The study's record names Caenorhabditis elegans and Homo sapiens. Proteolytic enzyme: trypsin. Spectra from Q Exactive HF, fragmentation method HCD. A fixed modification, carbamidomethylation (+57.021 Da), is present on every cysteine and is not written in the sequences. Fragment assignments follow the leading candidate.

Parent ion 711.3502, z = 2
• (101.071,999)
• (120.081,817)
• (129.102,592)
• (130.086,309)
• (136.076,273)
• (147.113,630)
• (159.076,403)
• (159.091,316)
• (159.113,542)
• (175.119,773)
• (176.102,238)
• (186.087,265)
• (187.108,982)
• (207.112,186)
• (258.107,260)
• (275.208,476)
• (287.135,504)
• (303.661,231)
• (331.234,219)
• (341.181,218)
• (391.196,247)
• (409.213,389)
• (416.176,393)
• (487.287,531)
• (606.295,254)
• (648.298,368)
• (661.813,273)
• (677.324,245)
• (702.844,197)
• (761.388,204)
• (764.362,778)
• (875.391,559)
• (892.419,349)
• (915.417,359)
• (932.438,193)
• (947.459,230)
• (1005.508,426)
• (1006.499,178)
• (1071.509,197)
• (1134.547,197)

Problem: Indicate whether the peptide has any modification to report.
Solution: No reportable modification.

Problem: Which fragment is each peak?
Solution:
- 175.12: y1
- 409.21: y6 2+
- 932.44: y7
- 661.81: y11 2+
- 187.11: b2
- 391.20: b4
- 915.42: y7-NH3
- 1071.51: y9-NH3
- 159.11: a2
- 702.84: precursor-NH3 2+
- 120.08: immonium F

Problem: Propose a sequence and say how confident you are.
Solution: VSFGVDEEERVR 0.99
Probable co-eluting peptide: TGQELQSACDALK [z=2] - y1 147.11, b2 159.08, b3 287.14, y3 331.23, b4 416.18, y6 677.32, y7 764.36, y8 892.42, y10 1134.55